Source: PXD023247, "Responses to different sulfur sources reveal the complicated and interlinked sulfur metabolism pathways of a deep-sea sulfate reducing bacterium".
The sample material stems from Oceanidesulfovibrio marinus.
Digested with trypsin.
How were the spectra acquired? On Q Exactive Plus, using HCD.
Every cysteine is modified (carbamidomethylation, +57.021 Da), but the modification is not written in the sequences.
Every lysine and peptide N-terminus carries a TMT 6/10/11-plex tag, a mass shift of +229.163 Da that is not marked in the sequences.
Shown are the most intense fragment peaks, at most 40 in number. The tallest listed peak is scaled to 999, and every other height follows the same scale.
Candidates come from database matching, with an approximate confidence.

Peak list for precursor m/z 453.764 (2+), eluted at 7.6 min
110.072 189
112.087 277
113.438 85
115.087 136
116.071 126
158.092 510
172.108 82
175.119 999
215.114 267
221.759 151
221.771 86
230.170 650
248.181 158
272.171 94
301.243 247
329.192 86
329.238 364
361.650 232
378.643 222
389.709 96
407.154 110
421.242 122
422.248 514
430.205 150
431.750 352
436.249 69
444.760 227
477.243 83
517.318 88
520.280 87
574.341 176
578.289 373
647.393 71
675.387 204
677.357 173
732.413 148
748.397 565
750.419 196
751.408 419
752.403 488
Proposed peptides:
#1 VTSGTGR (very strong)
Chemical formula: C34[13C]4H68N11[15N]O13; Theoretical neutral mass: 905.5133 Da; Backbone bonds with an ion: 6 of 6; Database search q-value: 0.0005; From protein: Small ribosomal subunit protein uS9 (rpsI, A0A6P1ZQ56); Location: 21-27; Observed mass: 905.513 Da; Order not shown by the fragments: none
Fragment annotation: 175.119 (y1), 477.243 (y5), 578.289 (y6), 329.238 (b1), 517.318 (b3), 574.341 (b4), 675.387 (b5), 732.413 (b6), 158.092 (y1-NH3), 215.114 (y2-NH3), 301.243 (a1), 647.393 (a5), 444.760 (precursor-H2O++), 112.087 (imm(R-NH3)), 230.170 (intact tag)